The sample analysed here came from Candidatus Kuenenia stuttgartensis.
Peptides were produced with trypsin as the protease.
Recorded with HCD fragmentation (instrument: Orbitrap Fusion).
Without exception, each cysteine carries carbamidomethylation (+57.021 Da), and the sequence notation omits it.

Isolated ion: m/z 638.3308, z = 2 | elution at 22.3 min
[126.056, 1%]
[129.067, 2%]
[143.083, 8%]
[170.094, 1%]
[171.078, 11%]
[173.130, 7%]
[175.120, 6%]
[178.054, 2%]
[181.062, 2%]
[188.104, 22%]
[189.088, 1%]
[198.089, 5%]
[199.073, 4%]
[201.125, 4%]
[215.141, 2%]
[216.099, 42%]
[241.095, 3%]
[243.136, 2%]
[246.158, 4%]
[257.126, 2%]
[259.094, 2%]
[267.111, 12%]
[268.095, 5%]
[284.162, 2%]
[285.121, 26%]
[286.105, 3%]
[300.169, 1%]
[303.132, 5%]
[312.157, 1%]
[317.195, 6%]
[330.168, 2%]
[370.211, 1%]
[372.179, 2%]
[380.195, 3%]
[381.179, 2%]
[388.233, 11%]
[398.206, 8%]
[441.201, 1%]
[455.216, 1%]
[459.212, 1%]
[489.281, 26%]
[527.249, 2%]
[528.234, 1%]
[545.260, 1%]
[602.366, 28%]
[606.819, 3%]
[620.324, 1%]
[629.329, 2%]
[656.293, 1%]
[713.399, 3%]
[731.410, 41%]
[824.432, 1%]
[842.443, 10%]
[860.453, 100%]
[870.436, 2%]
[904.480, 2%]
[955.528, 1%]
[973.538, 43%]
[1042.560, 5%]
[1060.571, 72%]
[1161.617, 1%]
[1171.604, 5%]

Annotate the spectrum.
860.453 -> y8, 1060.571 -> y10, 973.538 -> y9, 216.099 -> b2, 731.410 -> y7, 602.366 -> y6, 285.121 -> b3-H2O, 489.281 -> y5, 188.104 -> a2, 388.233 -> y4, 171.078 -> int. TS-H2O, 842.443 -> y8-H2O, 398.206 -> b4-H2O, 143.083 -> int. AA, 173.130 -> int. SI-CO, 317.195 -> y3, 175.120 -> y1, 198.089 -> b2-H2O, 303.132 -> b3, 1042.560 -> y10-H2O, 199.073 -> b2-NH3, 246.158 -> y2, 201.125 -> int. SI, 713.399 -> y7-H2O, 286.105 -> b3-NH3, 243.136 -> int. IE, 259.094 -> int. EE, 372.179 -> int. IEE, 330.168 -> int. SIE, 527.249 -> b5-H2O, 215.141 -> int. LT, 629.329 -> precursor-H2O²⁺, 312.157 -> int. SIE-H2O, 656.293 -> b6-H2O, 459.212 -> int. SIEE, 300.169 -> y3-NH3, 545.260 -> b5, 955.528 -> y9-H2O, 189.088 -> int. TS, 1161.617 -> y11, 528.234 -> b5-NH3

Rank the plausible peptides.
#1 NTSIEELTAAAR (confidence 99%)

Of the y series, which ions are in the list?
y1, y2, y3, y4, y5, y6, y7, y8, y9, y10 and y11.